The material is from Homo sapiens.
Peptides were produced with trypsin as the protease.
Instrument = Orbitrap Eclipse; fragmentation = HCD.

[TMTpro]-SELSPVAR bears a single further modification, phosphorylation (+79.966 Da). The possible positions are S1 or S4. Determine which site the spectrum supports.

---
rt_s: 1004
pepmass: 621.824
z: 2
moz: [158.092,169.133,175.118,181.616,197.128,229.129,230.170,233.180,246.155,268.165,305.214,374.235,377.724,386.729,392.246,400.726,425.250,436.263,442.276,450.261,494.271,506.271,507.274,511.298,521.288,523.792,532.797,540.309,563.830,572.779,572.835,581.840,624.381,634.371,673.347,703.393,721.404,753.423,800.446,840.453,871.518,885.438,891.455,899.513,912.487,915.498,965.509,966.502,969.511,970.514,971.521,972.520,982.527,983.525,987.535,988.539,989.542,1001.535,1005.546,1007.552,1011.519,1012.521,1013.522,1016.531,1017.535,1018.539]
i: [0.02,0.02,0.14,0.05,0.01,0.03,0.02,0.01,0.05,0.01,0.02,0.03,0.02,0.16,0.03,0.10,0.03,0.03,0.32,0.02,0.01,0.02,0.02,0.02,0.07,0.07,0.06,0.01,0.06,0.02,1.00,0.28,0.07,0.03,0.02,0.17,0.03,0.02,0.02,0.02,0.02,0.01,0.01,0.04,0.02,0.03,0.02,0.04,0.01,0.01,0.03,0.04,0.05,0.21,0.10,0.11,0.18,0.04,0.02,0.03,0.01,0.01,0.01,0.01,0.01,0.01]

The signal assigned to b1 at 392.246, b2 at 521.288 and b3 at 634.371 is compatible with S4 and not with S1. The modification lies on S4, hence [TMTpro]-SELS[Phospho]PVAR.

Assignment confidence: near certain
Labelled peaks: 158.092 y1-NH3, 169.133 int PV-CO, 175.118 y1, 197.128 int PV, 229.129 y2-NH3, 246.155 y2, 268.165 int PVA, 305.214 intact tag, 392.246 b1, 425.250 y4-NH3, 442.276 y4, 511.298 y5-H3PO4, 521.288 b2, 572.835 p-H3PO4++, 624.381 y6-H3PO4, 634.371 b3, 703.393 b4-H3PO4, 753.423 y7-H3PO4, 800.446 b5-H3PO4, 899.513 b6-H3PO4